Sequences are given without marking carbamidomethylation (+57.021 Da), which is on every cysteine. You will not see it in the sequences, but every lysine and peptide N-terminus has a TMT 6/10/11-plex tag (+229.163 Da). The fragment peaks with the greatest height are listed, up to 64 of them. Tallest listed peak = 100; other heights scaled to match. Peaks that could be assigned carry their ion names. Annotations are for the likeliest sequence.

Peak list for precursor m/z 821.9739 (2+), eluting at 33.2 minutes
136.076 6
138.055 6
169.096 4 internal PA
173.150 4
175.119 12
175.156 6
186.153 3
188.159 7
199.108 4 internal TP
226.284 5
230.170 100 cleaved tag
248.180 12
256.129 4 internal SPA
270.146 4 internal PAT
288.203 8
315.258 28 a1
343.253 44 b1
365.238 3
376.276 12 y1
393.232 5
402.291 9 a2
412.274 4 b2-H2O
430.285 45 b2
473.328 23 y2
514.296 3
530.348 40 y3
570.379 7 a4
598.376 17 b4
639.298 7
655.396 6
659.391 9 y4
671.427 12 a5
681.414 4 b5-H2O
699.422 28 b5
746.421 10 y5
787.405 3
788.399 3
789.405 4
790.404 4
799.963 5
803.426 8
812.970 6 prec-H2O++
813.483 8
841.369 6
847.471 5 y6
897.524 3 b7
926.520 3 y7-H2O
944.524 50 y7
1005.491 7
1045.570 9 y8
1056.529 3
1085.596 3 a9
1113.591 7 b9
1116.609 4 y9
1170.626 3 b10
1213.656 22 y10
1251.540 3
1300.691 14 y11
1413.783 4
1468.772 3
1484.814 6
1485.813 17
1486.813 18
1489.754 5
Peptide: LSPATPTSEGPK - 99%
Theoretical neutral mass: 1641.9343 Da | Precursor mass error: -0.7 ppm | Bonds covered: 11 of 11 | Taxon: Homo sapiens | Order not fixed by the main ion series: none

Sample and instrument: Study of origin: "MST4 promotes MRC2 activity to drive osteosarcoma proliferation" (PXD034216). The sample was obtained from Homo sapiens. Recorded for this sample: strain: SaOS-2; material: osteosarcoma cells; tmt mix: MST4 overexpression and empty vector control, three replicates each. The protease here was trypsin. How were the spectra acquired? On Orbitrap Fusion, using HCD.